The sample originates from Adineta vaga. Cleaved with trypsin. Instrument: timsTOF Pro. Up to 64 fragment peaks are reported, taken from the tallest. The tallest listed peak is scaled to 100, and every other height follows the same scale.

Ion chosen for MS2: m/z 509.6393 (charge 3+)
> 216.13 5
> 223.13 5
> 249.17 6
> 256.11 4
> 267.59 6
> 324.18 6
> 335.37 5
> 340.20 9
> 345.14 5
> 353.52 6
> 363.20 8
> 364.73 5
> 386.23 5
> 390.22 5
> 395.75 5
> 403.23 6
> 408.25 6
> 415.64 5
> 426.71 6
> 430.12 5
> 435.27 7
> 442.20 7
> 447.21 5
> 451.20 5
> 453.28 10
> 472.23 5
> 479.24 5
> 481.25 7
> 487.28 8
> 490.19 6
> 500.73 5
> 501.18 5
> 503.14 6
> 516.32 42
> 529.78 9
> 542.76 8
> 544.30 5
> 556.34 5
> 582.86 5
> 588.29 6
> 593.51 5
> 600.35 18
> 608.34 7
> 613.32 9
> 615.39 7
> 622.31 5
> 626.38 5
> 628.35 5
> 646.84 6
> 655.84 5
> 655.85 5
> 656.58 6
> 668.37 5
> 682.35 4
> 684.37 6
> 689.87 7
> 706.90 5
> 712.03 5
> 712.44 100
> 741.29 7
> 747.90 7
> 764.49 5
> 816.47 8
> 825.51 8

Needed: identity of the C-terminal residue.
R (arginine).

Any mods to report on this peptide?
None.

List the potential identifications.
SKFPNKIPVIVER (confidence 0.99)

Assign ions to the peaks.
b_2+ (216.13), internal-PNK (340.20), b_3+ (363.20), y_3+ (403.23), b_7++ (408.25), internal-PNKI (453.28), y_4+ (516.32), y_10++ (582.86), y_5+ (615.39), y_6+ (712.44), y_7+ (825.51)

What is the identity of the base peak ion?
The peak at m/z 712.44 is y_6+: the last 6 residues (PVIVER), charge 1+.

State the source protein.
Uncharacterized protein (XAT740_LOCUS22860, A0A814VA63, Adineta ricciae), residues 30 to 42; number of other genes with the same peptide: 5.

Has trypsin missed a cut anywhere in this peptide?
2, C-terminal to K2 and K6.